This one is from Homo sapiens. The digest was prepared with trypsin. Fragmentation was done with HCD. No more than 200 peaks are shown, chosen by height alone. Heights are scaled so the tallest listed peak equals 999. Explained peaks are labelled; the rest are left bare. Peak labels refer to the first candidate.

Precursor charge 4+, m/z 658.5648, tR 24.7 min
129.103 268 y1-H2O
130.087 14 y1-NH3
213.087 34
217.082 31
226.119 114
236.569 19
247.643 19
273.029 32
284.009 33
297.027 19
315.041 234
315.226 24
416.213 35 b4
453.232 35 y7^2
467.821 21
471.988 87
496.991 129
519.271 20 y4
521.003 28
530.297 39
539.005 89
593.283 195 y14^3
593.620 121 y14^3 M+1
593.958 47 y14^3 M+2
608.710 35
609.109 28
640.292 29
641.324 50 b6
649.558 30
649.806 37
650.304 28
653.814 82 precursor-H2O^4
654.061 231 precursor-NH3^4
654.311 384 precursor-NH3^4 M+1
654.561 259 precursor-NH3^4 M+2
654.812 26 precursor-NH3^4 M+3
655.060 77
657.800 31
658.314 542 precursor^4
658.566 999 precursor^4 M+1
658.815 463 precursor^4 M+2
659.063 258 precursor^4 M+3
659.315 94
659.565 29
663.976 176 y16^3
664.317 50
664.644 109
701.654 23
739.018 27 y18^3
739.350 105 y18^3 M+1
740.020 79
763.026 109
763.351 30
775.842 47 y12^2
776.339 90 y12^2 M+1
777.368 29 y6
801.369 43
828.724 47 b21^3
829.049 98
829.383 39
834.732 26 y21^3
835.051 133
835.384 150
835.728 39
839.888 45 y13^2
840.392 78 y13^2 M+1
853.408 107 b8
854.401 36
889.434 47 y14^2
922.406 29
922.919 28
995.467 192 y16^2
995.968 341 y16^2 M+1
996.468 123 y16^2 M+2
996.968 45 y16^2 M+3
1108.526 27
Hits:
1. KTDAPQPDVKEEEEEKEEEKDK with an M+1 precursor 0.90
PTMs: none; Chemical formula: C109H176N28O47; Residues the ladder does not order: T2-A4, P5-Q6, P7-D8, E19-D21